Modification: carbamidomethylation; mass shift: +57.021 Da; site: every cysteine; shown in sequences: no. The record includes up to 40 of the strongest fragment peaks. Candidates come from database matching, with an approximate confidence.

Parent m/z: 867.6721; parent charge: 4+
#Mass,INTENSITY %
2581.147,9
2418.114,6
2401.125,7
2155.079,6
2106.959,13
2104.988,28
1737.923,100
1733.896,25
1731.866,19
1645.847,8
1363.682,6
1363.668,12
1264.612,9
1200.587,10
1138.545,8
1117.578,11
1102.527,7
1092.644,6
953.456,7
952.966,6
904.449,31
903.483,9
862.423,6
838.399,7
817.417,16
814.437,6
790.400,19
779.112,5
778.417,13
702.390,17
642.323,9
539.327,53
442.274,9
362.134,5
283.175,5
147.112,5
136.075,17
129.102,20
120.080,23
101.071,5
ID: FLKSGDAAIVDM[Oxidation]VPGK[Crotonyl]PMCVESFSDYPPLGR, probability 35%; other, probability 65%
Precursor neutral mass: 3466.659 Da
Fragment matches: 442.27 (y4) | 539.33 (y5) | 702.39 (y6) | 817.42 (y7) | 904.45 (y8) | 1138.55 (y10) | 2104.99 (y18) | 1102.53 (y19^2) | 790.40 (b8) | 903.48 (b9) | 1117.58 (b11) | 1264.61 (b12) | 1363.68 (b13) | 362.13 (int VDM[Oxidation]) | 120.08 (imm(F)) | 136.08 (imm(Y))

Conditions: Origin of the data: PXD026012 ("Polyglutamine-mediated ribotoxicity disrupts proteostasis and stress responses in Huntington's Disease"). Species in the dataset: Homo sapiens and Mus musculus. Conditions of this sample: method: HCD, Orbitrap MS/MS peak list (MaxQuant). Cleavage enzyme: trypsin. Fragments with a clear isotope pattern were recalculated as singly charged ions.